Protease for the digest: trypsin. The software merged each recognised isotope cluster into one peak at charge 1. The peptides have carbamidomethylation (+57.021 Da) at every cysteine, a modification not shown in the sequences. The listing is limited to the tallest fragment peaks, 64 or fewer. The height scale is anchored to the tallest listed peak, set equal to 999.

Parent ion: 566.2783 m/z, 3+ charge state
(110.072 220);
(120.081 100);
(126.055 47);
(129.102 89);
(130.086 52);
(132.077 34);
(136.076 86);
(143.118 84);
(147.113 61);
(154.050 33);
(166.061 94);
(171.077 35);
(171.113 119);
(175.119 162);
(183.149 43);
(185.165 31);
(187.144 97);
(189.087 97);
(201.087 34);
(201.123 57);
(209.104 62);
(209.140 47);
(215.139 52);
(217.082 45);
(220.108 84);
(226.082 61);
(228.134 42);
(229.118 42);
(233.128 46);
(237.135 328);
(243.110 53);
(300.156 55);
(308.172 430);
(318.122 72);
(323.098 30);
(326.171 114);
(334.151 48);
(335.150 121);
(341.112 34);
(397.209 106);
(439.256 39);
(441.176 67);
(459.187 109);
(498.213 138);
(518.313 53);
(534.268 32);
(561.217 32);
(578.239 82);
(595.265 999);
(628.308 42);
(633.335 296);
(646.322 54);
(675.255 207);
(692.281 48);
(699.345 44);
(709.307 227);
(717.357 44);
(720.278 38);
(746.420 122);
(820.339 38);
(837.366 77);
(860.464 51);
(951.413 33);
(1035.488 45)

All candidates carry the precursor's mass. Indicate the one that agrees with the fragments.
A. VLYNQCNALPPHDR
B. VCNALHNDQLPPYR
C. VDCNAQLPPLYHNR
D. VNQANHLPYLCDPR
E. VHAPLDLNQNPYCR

Result: E, VHAPLDLNQNPYCR. Series b and y, matched ions: 1 for A, 1 for B, 1 for C, 1 for D and 13 for E.

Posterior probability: 99%
Ion assignments:
- 110.072: H immonium
- 136.076: Y immonium
- 175.119: y1
- 201.123: int LD-CO
- 209.104: int HA
- 209.140: a2
- 228.134: int LN
- 229.118: int LD
- 237.135: b2
- 243.110: int NQ
- 308.172: b3
- 318.122: y2-NH3
- 326.171: int PLD
- 335.150: y2
- 397.209: int APLD
- 439.256: int PLDL
- 498.213: y3
- 518.313: b5
- 578.239: y4-NH3
- 595.265: y4
- 633.335: b6
- 692.281: y5-NH3
- 709.307: y5
- 746.420: b7
- 820.339: y6-NH3
- 837.366: y6
- 860.464: b8
- 951.413: y7